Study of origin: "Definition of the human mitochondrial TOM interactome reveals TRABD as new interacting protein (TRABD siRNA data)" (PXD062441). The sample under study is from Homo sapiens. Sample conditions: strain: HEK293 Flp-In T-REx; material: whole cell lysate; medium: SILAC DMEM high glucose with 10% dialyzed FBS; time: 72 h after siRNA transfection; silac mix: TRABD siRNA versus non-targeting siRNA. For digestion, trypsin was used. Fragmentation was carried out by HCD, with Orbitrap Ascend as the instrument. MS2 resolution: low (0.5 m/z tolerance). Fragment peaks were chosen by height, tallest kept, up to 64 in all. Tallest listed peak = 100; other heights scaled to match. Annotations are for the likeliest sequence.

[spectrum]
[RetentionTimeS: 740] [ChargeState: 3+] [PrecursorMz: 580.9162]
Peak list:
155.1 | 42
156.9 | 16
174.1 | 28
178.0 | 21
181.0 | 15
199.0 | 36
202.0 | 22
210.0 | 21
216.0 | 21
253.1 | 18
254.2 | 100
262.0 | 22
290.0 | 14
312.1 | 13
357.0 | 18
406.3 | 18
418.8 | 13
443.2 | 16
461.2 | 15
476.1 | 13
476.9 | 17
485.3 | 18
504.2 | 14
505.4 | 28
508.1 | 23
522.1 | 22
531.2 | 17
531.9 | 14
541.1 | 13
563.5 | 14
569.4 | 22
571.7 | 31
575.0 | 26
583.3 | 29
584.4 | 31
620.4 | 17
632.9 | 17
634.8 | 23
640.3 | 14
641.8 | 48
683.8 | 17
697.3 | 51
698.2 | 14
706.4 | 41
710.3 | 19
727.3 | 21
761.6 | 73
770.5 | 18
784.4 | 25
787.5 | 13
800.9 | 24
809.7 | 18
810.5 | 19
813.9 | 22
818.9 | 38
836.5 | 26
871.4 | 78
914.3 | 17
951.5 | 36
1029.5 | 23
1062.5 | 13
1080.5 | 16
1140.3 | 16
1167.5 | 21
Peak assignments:
155.1	y1
174.1	a2
202.0	b2
253.1	y4++
254.2	y2
312.1	b3-H2O or y8-H2O+++
418.8	y7++
476.1	y8++
505.4	y4
541.1	y9++
584.4	y10++
620.4	y5
641.8	y11++
706.4	y12++
770.5	y13++
813.9	y14++
836.5	y7
951.5	y8
1080.5	y9
1167.5	y10
Shortlist:
* NSQEDSEDSEDK(+8.01)DVK(+8.01) (very high)
Formula: C54[13C]12H105N15[15N]4O35
Theoretical neutral mass: 1739.7304 Da
Precursor error: -2.1 ppm
Cleavages seen: 12 of 14
Taxon: Homo sapiens
Order not shown by the fragments: S9-E10, K12-D13